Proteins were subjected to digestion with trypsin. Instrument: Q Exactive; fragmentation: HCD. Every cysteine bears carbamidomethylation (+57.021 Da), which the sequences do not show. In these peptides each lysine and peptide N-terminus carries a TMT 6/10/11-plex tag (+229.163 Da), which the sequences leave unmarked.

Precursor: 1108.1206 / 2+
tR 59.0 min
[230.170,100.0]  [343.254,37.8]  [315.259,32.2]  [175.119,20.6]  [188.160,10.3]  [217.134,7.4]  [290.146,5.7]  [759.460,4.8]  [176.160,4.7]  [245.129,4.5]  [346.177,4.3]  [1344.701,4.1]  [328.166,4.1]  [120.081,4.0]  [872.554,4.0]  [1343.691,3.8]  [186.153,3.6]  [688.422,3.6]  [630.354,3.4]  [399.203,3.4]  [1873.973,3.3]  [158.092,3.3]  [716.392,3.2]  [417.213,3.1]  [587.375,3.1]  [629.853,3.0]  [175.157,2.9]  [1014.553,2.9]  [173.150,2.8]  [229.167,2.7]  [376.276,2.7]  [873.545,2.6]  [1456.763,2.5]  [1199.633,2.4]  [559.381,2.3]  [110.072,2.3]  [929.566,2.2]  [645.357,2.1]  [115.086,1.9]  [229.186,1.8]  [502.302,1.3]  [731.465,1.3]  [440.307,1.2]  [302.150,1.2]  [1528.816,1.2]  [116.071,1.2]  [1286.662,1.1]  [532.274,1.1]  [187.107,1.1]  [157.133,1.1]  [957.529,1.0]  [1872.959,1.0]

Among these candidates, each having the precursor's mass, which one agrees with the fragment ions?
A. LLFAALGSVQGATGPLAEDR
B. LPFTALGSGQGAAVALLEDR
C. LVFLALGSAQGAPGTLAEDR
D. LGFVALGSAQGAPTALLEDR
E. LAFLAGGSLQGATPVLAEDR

Candidate B.

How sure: 0.99
Ion assignments: 120.081 is immonium F, 158.092 is y1-NH3, 175.119 is y1, 217.134 is int. PF-CO, 230.170 is cleaved tag, 245.129 is int. PF, 290.146 is y2, 315.259 is a1, 328.166 is int. PFT-H2O, 343.254 is b1, 346.177 is int. PFT, 417.213 is int. PFTA, 440.307 is b2, 532.274 is y4, 559.381 is a3, 587.375 is b3, 645.357 is y5, 688.422 is b4, 716.392 is y6, 731.465 is a5, 759.460 is b5, 872.554 is b6, 929.566 is b7, 957.529 is y9, 1014.553 is y10, 1199.633 is y12, 1286.662 is y13, 1343.691 is y14, 1344.701 is y14+i, 1456.763 is y15, 1872.959 is y19